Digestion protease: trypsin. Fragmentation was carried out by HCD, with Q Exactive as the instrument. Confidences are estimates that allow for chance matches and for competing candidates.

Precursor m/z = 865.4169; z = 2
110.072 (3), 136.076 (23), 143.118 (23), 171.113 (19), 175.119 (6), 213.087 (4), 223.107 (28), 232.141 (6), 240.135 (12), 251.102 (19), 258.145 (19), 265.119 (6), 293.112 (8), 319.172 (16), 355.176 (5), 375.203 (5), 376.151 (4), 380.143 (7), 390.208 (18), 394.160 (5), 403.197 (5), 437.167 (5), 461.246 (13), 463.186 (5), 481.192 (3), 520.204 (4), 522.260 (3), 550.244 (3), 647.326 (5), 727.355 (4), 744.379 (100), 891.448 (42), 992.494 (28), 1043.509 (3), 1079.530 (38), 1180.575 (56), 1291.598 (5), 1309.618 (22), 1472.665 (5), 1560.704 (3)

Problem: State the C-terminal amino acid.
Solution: It is arginine (R).

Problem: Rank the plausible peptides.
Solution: GISYETSTFPWAASGR (99%)

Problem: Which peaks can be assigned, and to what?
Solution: immonium Y (136.08) | a2 (143.12) | b2 (171.11) | y1 (175.12) | int SY-28 (223.11) | y2 (232.14) | b3-18 (240.14) | int SY (251.10) | b3 (258.15) | int YE-28 (265.12) | int YE (293.11) | y3 (319.17) | int PWA (355.18) | int YET-18 (376.15) | int SYE (380.14) | y4 (390.21) | int YET (394.16) | b4-18 (403.20) | y5 (461.25) | int SYET (481.19) | y6 (647.33) | y7-17 (727.36) | y7 (744.38) | y8 (891.45) | y9 (992.49) | y10 (1079.53) | y11 (1180.58) | y12-18 (1291.60) | y12 (1309.62)

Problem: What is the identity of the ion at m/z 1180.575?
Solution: m/z 1180.575 is assigned as y11, that is, the last 11 residues (TSTFPWAASGR), charge 1+.